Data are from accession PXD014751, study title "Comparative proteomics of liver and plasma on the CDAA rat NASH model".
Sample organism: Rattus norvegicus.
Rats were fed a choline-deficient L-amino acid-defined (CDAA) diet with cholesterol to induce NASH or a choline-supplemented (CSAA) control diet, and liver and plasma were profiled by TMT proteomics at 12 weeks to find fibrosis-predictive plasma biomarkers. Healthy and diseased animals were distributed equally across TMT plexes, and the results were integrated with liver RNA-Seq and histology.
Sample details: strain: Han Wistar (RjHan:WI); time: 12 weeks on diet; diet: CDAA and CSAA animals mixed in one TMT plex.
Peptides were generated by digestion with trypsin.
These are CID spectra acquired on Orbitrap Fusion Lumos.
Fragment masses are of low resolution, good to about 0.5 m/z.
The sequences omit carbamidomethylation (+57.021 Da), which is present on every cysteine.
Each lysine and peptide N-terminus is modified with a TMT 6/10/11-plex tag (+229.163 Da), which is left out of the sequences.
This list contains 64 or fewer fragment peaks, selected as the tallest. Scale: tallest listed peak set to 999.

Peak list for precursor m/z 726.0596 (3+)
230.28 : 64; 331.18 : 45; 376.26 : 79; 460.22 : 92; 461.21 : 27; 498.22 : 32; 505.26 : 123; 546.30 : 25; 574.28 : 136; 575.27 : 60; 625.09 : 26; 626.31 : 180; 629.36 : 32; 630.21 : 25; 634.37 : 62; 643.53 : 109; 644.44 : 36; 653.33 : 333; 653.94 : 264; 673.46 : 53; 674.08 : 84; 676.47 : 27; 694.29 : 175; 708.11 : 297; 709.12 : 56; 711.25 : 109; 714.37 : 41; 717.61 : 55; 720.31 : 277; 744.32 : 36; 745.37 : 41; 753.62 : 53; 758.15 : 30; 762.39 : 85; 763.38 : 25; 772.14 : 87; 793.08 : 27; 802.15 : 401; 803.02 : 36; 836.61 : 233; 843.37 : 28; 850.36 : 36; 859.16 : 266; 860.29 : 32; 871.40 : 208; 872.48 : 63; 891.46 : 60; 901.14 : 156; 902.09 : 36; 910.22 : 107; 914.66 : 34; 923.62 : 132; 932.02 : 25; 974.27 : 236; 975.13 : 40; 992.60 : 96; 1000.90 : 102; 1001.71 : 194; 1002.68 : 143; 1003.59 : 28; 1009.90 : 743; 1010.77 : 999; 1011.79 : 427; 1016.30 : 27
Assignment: TENPAEGKEQEEK [0.99]
Mods: only the fixed ones | Formula: C84[13C]12H157N20[15N]3O33 | Theoretical neutral mass: 2175.1628 Da | Error: -2.7 ppm | Explained intensity: 42% | Bonds covered: 11 of 12
Peak annotations: 331.18 is b1+, 376.26 is y1+, 460.22 is b2+, 461.21 is b2+ 13C, 505.26 is y2+, 546.30 is a3+, 574.28 is b3+, 575.27 is b3+ 13C, 625.09 is y6++, 634.37 is y3+, 643.53 is b8++, 653.33 is y7++, 708.11 is b9++, 720.31 is precursor-H2O+++, 753.62 is y9++, 762.39 is y4+, 763.38 is y4+ 13C, 772.14 is b10++, 802.15 is y10++, 836.61 is b11++, 859.16 is y11++, 871.40 is b6+, 872.48 is b6+ 13C, 891.46 is y5+, 901.14 is b12++, 923.62 is y12++